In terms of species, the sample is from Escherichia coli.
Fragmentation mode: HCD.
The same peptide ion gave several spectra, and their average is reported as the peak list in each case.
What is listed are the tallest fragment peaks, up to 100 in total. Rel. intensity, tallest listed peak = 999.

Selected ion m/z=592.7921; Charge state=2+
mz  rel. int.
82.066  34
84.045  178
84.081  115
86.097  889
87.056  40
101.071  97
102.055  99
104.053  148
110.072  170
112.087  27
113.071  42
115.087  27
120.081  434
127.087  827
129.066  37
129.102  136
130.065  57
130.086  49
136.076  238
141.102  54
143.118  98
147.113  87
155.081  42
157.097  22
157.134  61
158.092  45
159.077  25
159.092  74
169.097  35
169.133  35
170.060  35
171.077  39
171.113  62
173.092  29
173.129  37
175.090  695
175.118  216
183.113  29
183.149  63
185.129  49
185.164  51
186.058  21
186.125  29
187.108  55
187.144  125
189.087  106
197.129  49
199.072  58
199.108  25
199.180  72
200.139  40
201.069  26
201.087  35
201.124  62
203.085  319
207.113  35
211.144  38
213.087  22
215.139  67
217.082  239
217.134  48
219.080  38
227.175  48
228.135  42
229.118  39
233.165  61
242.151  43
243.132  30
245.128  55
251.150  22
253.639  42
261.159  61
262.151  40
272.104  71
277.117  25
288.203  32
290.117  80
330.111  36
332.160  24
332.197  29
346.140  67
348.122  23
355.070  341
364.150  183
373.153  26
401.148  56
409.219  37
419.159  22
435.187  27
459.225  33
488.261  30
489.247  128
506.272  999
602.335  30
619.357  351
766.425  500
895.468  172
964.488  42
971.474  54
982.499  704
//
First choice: AMSEFLPFSR
Confidence: confident
Modifications: none
Calculated mass: 1183.5696 Da
Bond coverage: 8 of 9
From protein: UDP-4-amino-4-deoxy-L-arabinose--oxoglutarate aminotransferase (arnB, P77690)
Position in protein: 6-15
Organism: Escherichia coli
Order not shown by the fragments: A1-M2
Labelled peaks:
84.045,immonium E-H2O
86.097,immonium L/I
102.055,immonium E
104.053,immonium M
112.087,immonium R-NH3
120.081,immonium F
158.092,y1-NH3
175.090,a2
175.118,y1
183.149,int(LP-CO)
189.087,int(SE-CO)
199.072,int(SE-H2O)
201.069,int(MS-H2O)
203.085,b2
211.144,int(LP)
217.082,int(SE)
219.080,int(MS)
233.165,int(FL-CO)
245.128,y2-NH3
261.159,int(FL)
262.151,y2
272.104,b3-H2O
277.117,int(EF)
290.117,b3
330.111,int(MSE-H2O)
332.160,int(PFS)
346.140,int(SEF-H2O)
348.122,int(MSE)
364.150,int(SEF)
401.148,b4-H2O
409.219,y3
419.159,b4
488.261,y4-H2O
489.247,y4-NH3
506.272,y4
602.335,y5-NH3
619.357,y5
766.425,y6
895.468,y7
964.488,y8-H2O
982.499,y8